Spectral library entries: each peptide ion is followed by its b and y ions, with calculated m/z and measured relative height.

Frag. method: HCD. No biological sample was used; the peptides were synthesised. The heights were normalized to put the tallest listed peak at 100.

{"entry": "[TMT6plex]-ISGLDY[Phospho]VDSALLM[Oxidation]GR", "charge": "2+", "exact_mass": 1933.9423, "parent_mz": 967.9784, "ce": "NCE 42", "mz": [175.119, 232.140, 343.254, 379.176, 430.286, 487.308, 492.260, 600.392, 676.381, 715.419, 763.413, 958.448, 1057.517, 1172.544, 1259.576, 1330.613, 1443.697], "I": [50, 53, 100, 3, 47, 41, 3, 26, 4, 92, 6, 31, 7, 17, 6, 7, 4], "assignment": ["y1+", "y2+", "b1+", "y3+", "b2+", "b3+", "y4+", "b4+", "y6+", "b5+", "y7+", "b6+", "b7+", "b8+", "b9+", "b10+", "b11+"]}

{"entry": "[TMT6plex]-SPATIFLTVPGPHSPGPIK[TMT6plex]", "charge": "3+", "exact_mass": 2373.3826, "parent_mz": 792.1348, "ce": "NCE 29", "mz": [317.202, 376.276, 482.793, 485.292, 489.360, 531.319, 559.830, 586.340, 586.413, 608.356, 643.434, 657.890, 699.424, 708.414, 740.487, 774.443, 817.959, 827.519, 838.490, 846.492, 866.485, 959.576, 964.578, 1029.601, 1060.624, 1061.630, 1118.652, 1159.692, 1215.705, 1313.767, 1314.773], "I": [11, 19, 1, 3, 2, 13, 3, 6, 5, 100, 8, 6, 30, 2, 83, 12, 22, 21, 2, 20, 2, 13, 4, 5, 26, 14, 6, 18, 49, 4, 4], "assignment": ["b1+", "y1+", "y7++", "b3+", "y2+", "y8++", "y9++", "b4+", "y3+", "y10++", "y4+", "y11++", "b5+", "y12++", "y5+", "b13++", "b14++", "y6+", "y14++", "b6+", "b15++", "b7+", "y7+", "y18++", "b8+", "y8+", "y9+", "b9+", "y10+", "b11+", "y11+"]}

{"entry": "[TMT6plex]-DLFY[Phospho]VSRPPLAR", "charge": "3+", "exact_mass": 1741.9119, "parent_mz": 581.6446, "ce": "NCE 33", "mz": [175.119, 246.156, 277.176, 345.197, 355.227, 398.743, 448.277, 456.293, 458.281, 553.346, 569.792, 595.794, 605.350, 643.326, 644.320, 699.868, 709.447, 749.389, 784.907, 848.379, 947.448, 1034.480], "I": [45, 5, 17, 16, 8, 9, 3, 8, 8, 100, 5, 78, 21, 6, 6, 24, 2, 19, 38, 16, 9, 2], "assignment": ["y1+", "y2+", "y5++", "b1+", "y6++", "y7++", "y8++", "y4+", "b2+", "y5+", "y9++", "b7++", "b3+", "y10++", "b8++", "y11++", "y6+", "b10++", "b11++", "b4+", "b5+", "b6+"]}

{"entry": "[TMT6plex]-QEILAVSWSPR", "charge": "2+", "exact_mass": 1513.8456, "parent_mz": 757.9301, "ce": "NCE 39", "mz": [175.119, 272.172, 358.229, 359.204, 487.271, 545.283, 600.355, 632.315, 713.440, 731.383, 784.477, 802.421, 883.545, 915.505, 970.577, 1028.589, 1157.631], "I": [52, 45, 76, 13, 100, 13, 74, 26, 69, 13, 86, 31, 49, 38, 34, 33, 26], "assignment": ["y1+", "y2+", "b1+", "y3+", "b2+", "y4+", "b3+", "y5+", "b4+", "y6+", "b5+", "y7+", "b6+", "y8+", "b7+", "y9+", "y10+"]}

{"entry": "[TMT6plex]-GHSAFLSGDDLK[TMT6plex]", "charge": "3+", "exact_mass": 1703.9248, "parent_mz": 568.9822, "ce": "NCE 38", "mz": [212.629, 256.145, 287.192, 291.664, 365.198, 376.276, 421.740, 424.251, 465.256, 489.360, 493.766, 511.283, 551.280, 582.320, 604.387, 608.793, 719.414, 729.388, 776.435, 842.472, 863.467, 976.551, 1123.620], "I": [12, 52, 4, 100, 47, 68, 4, 22, 3, 53, 1, 20, 1, 67, 27, 2, 11, 38, 28, 5, 41, 5, 1], "assignment": ["b2++", "b3++", "b1+", "b4++", "b5++", "y1+", "b6++", "b2+", "b7++", "y2+", "b8++", "b3+", "b9++", "b4+", "y3+", "b10++", "y4+", "b5+", "y5+", "b6+", "y6+", "y7+", "y8+"]}

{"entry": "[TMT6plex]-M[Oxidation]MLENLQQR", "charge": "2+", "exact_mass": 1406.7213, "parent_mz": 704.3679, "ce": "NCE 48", "mz": [175.119, 303.178, 431.236, 508.246, 544.320, 621.330, 658.363, 750.373, 787.406, 864.416, 900.490], "I": [100, 20, 14, 15, 13, 6, 37, 4, 7, 3, 8], "assignment": ["y1+", "y2+", "y3+", "b2+", "y4+", "b3+", "y5+", "b4+", "y6+", "b5+", "y7+"]}

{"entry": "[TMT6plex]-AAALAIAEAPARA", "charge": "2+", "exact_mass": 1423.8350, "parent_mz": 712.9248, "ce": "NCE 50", "mz": [246.156, 301.207, 317.193, 372.244, 414.246, 443.282, 485.283, 556.366, 614.326, 627.403, 685.363, 740.487, 798.447, 811.524, 869.484, 940.567, 982.568, 1053.605, 1124.642], "I": [12, 100, 3, 98, 47, 95, 23, 63, 4, 69, 2, 11, 4, 3, 2, 1, 2, 2, 1], "assignment": ["y2+", "b1+", "y3+", "b2+", "y4+", "b3+", "y5+", "b4+", "y6+", "b5+", "y7+", "b6+", "y8+", "b7+", "y9+", "b8+", "y10+", "y11+", "y12+"]}

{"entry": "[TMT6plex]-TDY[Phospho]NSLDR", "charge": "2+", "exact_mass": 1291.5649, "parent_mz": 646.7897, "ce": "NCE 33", "mz": [175.119, 290.146, 331.218, 403.230, 446.245, 490.262, 604.305, 689.274, 803.317, 847.335, 890.349, 962.362, 1003.434, 1118.460], "I": [100, 14, 9, 6, 31, 4, 1, 4, 7, 17, 10, 6, 7, 33], "assignment": ["y1+", "y2+", "b1+", "y3+", "b2+", "y4+", "y5+", "b3+", "b4+", "y6+", "b5+", "y7+", "b6+", "b7+"]}

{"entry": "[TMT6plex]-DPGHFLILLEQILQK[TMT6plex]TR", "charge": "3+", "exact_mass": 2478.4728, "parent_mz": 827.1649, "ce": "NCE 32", "mz": [175.119, 276.167, 318.669, 345.197, 381.245, 392.203, 437.787, 448.745, 494.329, 499.271, 505.287, 558.359, 561.829, 618.371, 622.880, 633.424, 636.330, 679.422, 682.892, 735.964, 746.922, 761.483, 783.399, 792.506, 803.464, 849.048, 874.567, 896.483, 922.582, 987.651, 991.112, 1009.567, 1019.622, 1068.149, 1102.664, 1115.710, 1122.651, 1153.188, 1244.752, 1357.836, 1364.778, 1470.921, 1584.005, 1697.089, 1844.157], "I": [13, 7, 44, 100, 3, 80, 4, 80, 3, 9, 66, 18, 34, 10, 4, 8, 24, 6, 16, 10, 11, 14, 12, 10, 6, 12, 29, 13, 13, 15, 13, 13, 4, 78, 3, 24, 5, 11, 33, 28, 4, 27, 14, 8, 3], "assignment": ["y1+", "y2+", "b4++", "b1+", "y4++", "b5++", "y5++", "b6++", "y6++", "b3+", "b7++", "y7++", "b8++", "b9++", "y8++", "y3+", "b4+", "y9++", "b10++", "y10++", "b11++", "y4+", "b5+", "y11++", "b12++", "y12++", "y5+", "b6+", "y13++", "y6+", "y14++", "b7+", "y15++", "y16++", "b15++", "y7+", "b8+", "b16++", "y8+", "y9+", "b10+", "y10+", "y11+", "y12+", "y13+"]}

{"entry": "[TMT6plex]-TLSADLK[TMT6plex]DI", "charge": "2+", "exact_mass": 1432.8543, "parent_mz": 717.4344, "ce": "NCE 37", "mz": [331.218, 444.302, 531.334, 594.374, 602.371, 604.387, 651.887, 830.482, 832.498, 903.535, 990.567, 1103.651], "I": [58, 34, 22, 32, 13, 32, 100, 17, 14, 13, 31, 21], "assignment": ["b1+", "b2+", "b3+", "b7++", "b4+", "y3+", "b8++", "b6+", "y5+", "y6+", "y7+", "y8+"]}

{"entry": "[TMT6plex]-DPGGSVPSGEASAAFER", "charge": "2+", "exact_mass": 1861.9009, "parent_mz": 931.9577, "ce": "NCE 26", "mz": [175.119, 345.197, 442.250, 451.230, 499.271, 522.267, 556.293, 643.325, 680.336, 742.393, 751.373, 759.863, 1112.542, 1121.522, 1518.718], "I": [11, 100, 1, 1, 2, 1, 3, 6, 1, 21, 7, 15, 2, 10, 2], "assignment": ["y1+", "b1+", "b2+", "y3+", "b3+", "y4+", "b4+", "b5+", "y6+", "b6+", "y7+", "y16++", "b10+", "y11+", "y16+"]}

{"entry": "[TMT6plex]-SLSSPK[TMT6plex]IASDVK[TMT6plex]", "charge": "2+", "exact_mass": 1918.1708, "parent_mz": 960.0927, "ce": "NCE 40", "mz": [317.202, 376.276, 475.344, 517.318, 529.834, 590.371, 604.350, 658.421, 677.403, 701.937, 722.924, 745.453, 748.440, 861.524, 1058.661, 1171.745, 1315.835, 1489.899], "I": [47, 74, 100, 42, 8, 10, 38, 24, 10, 9, 30, 7, 30, 20, 35, 26, 27, 9], "assignment": ["b1+", "y1+", "y2+", "b3+", "b6++", "y3+", "b4+", "y8++", "y4+", "y9++", "b10++", "y10++", "y5+", "y6+", "b6+", "b7+", "y8+", "y10+"]}

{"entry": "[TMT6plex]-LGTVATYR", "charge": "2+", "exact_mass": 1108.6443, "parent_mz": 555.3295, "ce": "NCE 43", "mz": [175.119, 338.182, 343.254, 400.276, 439.230, 501.323, 510.267, 600.392, 609.336, 671.429, 710.383, 767.405, 772.477], "I": [100, 14, 23, 16, 7, 65, 9, 55, 6, 44, 4, 23, 14], "assignment": ["y1+", "y2+", "b1+", "b2+", "y3+", "b3+", "y4+", "b4+", "y5+", "b5+", "y6+", "y7+", "b6+"]}

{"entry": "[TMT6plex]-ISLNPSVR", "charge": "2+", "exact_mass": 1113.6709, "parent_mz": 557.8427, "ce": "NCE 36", "mz": [175.119, 274.187, 343.254, 361.219, 430.286, 458.272, 543.370, 572.315, 657.413, 685.399, 754.466, 772.431, 841.498], "I": [69, 6, 28, 2, 25, 20, 29, 10, 100, 11, 5, 61, 29], "assignment": ["y1+", "y2+", "b1+", "y3+", "b2+", "y4+", "b3+", "y5+", "b4+", "y6+", "b5+", "y7+", "b6+"]}